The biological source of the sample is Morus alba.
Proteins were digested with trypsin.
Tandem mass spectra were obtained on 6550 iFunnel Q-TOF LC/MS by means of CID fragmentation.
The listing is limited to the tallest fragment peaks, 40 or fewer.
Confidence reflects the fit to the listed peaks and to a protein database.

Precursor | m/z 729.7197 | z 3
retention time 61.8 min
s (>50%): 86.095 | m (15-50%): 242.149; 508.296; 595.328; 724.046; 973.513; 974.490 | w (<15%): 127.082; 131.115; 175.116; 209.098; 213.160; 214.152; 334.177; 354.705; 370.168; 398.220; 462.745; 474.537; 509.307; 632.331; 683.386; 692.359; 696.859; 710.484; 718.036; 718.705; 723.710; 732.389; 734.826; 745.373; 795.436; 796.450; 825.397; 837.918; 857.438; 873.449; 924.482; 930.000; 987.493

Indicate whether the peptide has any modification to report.
None.

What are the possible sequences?
IQSLAGQHSDILESLSPHVR (high, 99%)

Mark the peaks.
  175.116 y1 +R
  508.296 y4 +PHV
  595.328 y5 +S
  354.705 y6++ +L
  795.436 y7 +S
  398.220 y7++
  924.482 y8 +E
  462.745 y8++
  745.373 y13++
  837.918 y15++ +GQ
  873.449 y16++ +A
  930.000 y17++ +L
  973.513 y18++ +S
  242.149 b2 +IQ
  632.331 b12++
  696.859 b13++ +E
  214.152 a2
  723.710 precursor-H2O+++
  724.046 precursor-NH3+++
  86.095 immonium L/I

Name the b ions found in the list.
b2, b12 and b13.

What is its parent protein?
37S ribosomal protein S16 (L484_027296, W9R615, Morus notabilis), residues 189 to 208.